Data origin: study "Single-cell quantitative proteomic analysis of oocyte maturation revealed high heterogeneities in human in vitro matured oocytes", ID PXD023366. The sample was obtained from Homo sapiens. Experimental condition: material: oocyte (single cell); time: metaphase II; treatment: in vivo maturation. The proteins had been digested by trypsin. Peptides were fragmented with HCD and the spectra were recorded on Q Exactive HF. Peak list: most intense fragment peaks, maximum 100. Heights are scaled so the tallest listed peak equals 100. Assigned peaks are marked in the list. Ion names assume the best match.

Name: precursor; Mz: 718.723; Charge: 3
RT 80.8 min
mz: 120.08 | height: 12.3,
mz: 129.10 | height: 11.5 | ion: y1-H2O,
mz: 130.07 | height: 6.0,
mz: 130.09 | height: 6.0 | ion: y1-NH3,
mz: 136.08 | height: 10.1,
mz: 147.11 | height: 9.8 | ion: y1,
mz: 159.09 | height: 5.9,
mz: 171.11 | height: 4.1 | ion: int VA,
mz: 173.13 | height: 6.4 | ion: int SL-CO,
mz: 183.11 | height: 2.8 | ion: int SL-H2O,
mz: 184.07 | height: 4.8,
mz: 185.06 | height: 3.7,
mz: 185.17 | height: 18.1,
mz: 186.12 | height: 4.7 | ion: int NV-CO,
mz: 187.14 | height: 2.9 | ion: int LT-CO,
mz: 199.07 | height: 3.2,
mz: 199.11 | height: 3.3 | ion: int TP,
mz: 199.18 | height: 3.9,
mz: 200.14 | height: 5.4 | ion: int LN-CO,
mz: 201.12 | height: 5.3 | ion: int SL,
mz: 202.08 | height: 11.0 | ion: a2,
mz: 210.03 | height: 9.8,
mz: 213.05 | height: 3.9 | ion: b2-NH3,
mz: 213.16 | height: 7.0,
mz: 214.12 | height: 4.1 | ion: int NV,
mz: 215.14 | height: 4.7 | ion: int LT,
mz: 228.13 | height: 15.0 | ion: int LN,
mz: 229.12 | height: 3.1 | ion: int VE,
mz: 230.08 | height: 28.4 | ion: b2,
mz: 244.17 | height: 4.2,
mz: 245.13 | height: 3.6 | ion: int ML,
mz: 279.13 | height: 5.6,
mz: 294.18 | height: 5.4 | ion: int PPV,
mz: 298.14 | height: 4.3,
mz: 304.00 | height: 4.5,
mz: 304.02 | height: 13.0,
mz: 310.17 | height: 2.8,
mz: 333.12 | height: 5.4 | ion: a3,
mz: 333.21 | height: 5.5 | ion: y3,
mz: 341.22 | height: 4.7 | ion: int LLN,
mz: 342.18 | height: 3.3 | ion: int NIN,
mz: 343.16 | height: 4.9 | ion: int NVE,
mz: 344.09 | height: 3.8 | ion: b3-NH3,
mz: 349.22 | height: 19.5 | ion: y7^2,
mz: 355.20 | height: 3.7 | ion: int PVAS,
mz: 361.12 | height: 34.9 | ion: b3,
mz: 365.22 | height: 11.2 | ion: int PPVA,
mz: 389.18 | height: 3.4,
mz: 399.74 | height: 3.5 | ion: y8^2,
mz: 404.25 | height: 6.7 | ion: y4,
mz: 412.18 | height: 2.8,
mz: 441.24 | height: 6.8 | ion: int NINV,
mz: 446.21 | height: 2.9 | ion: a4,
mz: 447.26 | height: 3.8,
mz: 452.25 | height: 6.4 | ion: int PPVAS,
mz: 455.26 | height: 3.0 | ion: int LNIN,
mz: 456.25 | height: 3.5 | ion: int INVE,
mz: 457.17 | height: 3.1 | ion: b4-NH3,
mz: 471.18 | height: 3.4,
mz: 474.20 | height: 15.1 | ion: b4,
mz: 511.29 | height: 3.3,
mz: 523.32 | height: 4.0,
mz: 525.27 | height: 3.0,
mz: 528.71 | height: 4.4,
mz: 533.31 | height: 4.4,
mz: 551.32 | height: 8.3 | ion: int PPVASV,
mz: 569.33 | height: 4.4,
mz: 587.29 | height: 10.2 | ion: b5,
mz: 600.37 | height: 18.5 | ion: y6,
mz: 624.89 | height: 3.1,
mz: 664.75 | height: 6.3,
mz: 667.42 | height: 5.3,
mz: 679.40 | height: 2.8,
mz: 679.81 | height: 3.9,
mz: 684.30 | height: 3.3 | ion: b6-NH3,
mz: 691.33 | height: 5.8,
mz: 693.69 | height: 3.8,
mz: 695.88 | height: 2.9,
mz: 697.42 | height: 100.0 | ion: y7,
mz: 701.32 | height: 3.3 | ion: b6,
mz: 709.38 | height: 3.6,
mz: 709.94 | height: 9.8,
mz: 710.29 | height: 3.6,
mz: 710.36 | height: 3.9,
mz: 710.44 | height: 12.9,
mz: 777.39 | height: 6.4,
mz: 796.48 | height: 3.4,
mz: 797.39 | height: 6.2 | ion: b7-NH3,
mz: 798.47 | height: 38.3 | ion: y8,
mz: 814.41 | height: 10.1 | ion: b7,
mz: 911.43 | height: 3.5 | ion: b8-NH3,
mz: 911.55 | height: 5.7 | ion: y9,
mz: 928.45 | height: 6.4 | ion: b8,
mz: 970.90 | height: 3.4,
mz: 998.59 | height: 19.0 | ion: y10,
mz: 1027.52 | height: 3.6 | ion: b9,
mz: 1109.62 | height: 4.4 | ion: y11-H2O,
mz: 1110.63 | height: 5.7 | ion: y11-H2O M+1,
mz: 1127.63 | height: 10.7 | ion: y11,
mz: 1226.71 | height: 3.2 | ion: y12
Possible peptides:
  NDMLLNINVESLTPPVASVK [99%]
Cleavages seen: 16 of 19
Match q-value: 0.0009
Protein match: Zona pellucida sperm-binding protein 2 (ZP2, Q05996)
Protein positions: 470-489
Protein's organism: Homo sapiens
Observed mass: 2153.147 Da